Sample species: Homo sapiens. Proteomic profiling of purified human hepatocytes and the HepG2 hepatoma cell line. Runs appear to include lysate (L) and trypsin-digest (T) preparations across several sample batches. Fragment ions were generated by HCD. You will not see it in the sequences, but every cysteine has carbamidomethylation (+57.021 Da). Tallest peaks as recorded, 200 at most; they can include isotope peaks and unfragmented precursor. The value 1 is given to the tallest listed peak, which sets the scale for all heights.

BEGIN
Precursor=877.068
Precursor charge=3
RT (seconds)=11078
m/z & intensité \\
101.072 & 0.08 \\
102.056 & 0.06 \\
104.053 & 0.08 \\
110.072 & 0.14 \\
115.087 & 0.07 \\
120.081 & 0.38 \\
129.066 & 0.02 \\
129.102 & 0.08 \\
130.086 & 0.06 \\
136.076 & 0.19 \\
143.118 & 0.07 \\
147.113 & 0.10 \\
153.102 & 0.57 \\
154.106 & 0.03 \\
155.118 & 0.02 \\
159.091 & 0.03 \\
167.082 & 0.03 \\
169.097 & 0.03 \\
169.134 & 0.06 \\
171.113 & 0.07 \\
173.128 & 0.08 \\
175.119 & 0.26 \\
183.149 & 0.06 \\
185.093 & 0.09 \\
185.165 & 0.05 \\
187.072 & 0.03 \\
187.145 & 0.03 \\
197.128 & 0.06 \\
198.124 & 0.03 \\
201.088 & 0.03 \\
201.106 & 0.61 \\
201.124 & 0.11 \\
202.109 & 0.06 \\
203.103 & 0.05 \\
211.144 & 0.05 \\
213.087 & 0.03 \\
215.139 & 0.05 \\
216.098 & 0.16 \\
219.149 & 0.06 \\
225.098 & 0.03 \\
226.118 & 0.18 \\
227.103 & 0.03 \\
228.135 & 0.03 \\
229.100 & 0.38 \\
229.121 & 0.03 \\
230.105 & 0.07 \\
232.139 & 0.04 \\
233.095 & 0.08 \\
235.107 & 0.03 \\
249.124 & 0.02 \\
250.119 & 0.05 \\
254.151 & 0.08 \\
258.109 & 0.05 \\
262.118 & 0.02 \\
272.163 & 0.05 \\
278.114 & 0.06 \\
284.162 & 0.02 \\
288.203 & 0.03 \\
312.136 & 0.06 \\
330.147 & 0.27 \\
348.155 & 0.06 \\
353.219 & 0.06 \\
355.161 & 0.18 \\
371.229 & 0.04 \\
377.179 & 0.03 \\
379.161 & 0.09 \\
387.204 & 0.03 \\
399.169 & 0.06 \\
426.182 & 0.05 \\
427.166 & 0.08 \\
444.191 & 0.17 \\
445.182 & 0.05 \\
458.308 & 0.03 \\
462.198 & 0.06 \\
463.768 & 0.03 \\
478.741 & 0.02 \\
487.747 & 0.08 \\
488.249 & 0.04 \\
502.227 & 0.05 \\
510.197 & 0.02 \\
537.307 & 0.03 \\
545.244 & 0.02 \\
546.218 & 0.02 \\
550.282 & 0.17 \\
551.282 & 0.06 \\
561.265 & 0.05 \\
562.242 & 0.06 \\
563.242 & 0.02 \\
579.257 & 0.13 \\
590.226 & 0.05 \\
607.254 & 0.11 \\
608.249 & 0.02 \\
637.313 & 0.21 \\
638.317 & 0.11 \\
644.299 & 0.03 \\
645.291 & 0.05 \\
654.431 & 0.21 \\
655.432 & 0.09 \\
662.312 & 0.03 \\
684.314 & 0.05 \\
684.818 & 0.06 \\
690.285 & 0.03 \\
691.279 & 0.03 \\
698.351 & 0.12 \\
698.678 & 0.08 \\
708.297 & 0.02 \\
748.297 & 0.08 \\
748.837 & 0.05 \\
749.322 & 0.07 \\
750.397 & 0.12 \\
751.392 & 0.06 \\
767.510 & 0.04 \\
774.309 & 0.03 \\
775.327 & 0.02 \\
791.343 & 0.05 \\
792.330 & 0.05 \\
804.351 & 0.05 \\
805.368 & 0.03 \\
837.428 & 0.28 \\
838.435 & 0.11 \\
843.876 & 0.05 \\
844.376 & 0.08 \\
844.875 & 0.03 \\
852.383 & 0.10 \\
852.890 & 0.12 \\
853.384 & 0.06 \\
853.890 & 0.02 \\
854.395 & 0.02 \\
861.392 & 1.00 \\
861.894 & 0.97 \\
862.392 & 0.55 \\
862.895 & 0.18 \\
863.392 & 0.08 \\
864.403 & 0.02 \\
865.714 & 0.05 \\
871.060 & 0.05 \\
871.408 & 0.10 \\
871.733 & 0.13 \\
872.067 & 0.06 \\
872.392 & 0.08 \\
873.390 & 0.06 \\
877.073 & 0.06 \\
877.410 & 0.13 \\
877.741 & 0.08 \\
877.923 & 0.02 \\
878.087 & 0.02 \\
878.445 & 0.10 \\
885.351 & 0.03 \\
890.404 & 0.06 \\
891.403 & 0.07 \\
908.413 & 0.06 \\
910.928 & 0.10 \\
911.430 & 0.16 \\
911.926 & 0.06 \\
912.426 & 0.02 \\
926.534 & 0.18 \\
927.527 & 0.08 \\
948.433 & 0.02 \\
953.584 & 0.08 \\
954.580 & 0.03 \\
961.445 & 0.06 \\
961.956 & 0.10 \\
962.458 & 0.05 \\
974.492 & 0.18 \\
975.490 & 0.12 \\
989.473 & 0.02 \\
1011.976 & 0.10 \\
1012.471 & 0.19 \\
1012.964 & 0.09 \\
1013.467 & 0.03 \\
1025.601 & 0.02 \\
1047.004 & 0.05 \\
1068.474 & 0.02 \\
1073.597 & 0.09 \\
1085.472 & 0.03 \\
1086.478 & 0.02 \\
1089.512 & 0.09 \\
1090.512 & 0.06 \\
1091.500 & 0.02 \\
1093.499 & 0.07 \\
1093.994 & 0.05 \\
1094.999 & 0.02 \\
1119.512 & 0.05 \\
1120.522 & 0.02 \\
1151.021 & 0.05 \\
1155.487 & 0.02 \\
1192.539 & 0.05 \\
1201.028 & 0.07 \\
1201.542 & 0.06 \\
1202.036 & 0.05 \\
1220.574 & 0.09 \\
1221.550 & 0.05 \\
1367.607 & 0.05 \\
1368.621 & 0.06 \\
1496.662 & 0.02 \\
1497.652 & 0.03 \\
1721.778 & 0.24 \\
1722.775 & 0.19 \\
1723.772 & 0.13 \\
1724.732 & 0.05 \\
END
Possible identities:
1) PMTNYTTVPQEFMDHSISPFMR (firm)
Elemental formula: C116H173N29O35S3 | Explained intensity: 66% | Bonds covered: 16 of 21 | Precursor neutral mass: 2628.182 Da
Annotation: 175.119 -> y1, 550.282 -> y4, 637.313 -> y5, 750.397 -> y6, 837.428 -> y7, 974.492 -> y8, 487.747 -> y8(2+), 1089.512 -> y9, 684.314 -> y11(2+), 1496.662 -> y12, 748.837 -> y12(2+), 1721.778 -> y14, 861.392 -> y14(2+), 910.928 -> y15(2+), 961.445 -> y16(2+), 1011.976 -> y17(2+), 1093.499 -> y18(2+), 229.100 -> b2, 330.147 -> b3, 444.191 -> b4, 607.254 -> b5, 708.297 -> b6, 908.413 -> b8, 478.741 -> y8-18(2+), 804.351 -> y13-17(2+), 852.383 -> y14-18(2+), 1192.539 -> y20-17(2+), 312.136 -> b3-18, 426.182 -> b4-18, 427.166 -> b4-17, 590.226 -> b5-17, 690.285 -> b6-18, 691.279 -> b6-17, 791.343 -> b7-18, 792.330 -> b7-17, 890.404 -> b8-18, 201.106 -> a2, 579.257 -> a5, 871.060 -> prec-18(3+), 877.073 -> prec(3+), 167.082 -> SP-18 internal, 169.134 -> VP-28 internal, 173.128 -> TV-28 internal, 185.093 -> SP internal, 197.128 -> VP internal, 198.124 -> PQ-28 internal, 201.124 -> TV internal, 203.103 -> TT internal, 216.098 -> TN internal, 225.098 -> HS internal, 226.118 -> PQ internal, 233.095 -> MT internal, 250.119 -> NY-28 internal, 258.109 -> QE internal, 278.114 -> NY internal, 355.161 -> PQE internal, 379.161 -> TNY internal, 502.227 -> PQEF internal, 748.297 -> PQEFMD internal, 101.072 -> imm. Q, 102.056 -> imm. E, 104.053 -> imm. M, 110.072 -> imm. H, 120.081 -> imm. F, 136.076 -> imm. Y, 202.109 -> a2 iso1, 230.105 -> b2 iso1, 488.249 -> y8(2+) iso1, 551.282 -> y4 iso1, 638.317 -> y5 iso1, 684.818 -> y11(2+) iso1, 838.435 -> y7 iso1, 852.890 -> y14-18(2+) iso1, 861.894 -> y14(2+) iso1, 862.392 -> y14(2+) iso2, 862.895 -> y14(2+) iso3, 877.410 -> prec(3+) iso1, 877.741 -> prec(3+) iso2, 911.430 -> y15(2+) iso1, 911.926 -> y15(2+) iso2, 912.426 -> y15(2+) iso3, 975.490 -> y8 iso1, 1012.471 -> y17(2+) iso1, 1012.964 -> y17(2+) iso2, 1013.467 -> y17(2+) iso3, 1090.512 -> y9 iso1, 1093.994 -> y18(2+) iso1, 1722.775 -> y14 iso1, 1723.772 -> y14 iso2